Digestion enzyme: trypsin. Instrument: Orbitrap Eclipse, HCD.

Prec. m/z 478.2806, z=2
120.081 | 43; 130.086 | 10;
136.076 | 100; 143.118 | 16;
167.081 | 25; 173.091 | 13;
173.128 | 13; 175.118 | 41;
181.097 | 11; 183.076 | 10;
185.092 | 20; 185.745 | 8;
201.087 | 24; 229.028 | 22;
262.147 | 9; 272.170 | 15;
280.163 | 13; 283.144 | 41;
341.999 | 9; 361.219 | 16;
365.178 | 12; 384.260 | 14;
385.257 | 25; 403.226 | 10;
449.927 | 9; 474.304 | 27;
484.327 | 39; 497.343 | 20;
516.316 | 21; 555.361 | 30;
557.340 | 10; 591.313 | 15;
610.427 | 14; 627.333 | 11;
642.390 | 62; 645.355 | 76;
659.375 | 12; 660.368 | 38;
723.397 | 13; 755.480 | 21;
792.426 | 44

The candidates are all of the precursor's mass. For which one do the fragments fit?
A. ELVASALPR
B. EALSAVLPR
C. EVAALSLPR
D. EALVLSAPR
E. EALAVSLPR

Select B (EALSAVLPR).

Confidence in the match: confident, 99%
Fragment assignments:
a2	173.091
y1	175.118
b2-H2O	183.076
b2	201.087
y2	272.170
y3	385.257
y4	484.327
y5	555.361
y6	642.390
y7	755.480